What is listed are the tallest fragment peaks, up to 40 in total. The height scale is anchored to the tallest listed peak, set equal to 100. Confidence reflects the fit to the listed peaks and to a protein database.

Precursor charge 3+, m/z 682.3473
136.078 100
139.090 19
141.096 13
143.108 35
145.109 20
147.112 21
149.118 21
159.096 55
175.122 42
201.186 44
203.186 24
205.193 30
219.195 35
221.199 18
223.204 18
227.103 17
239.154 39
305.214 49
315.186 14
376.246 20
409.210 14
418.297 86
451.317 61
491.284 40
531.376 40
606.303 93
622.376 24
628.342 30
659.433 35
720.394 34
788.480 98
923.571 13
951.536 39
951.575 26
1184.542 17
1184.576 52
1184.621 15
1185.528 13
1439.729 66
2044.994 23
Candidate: [+304.2054]-ADDVRPEVTWYFSR
Est. probability: 0.90
Formula: C86[13C]7H137N24[15N]O27
Mass error: -5.9 ppm
Intensity explained: 32%
Bond coverage: 5 of 13
Protein's organism: Felis catus
Precursor neutral mass: 2044.020 Da
Order not shown by the fragments: V4-R5, P6-S13
Matched peaks:
m/z 136.078: immonium Y
m/z 175.122: y1
m/z 305.214: intact tag
m/z 376.246: b1
m/z 491.284: b2
m/z 606.303: b3
m/z 1184.576: y9
m/z 1439.729: y11

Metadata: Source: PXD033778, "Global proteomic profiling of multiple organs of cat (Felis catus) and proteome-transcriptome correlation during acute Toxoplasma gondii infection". This sample is of Felis catus origin. Experimental condition: time: 7 days post-infection. The proteins underwent trypsin digestion. Instrument: TripleTOF 5600.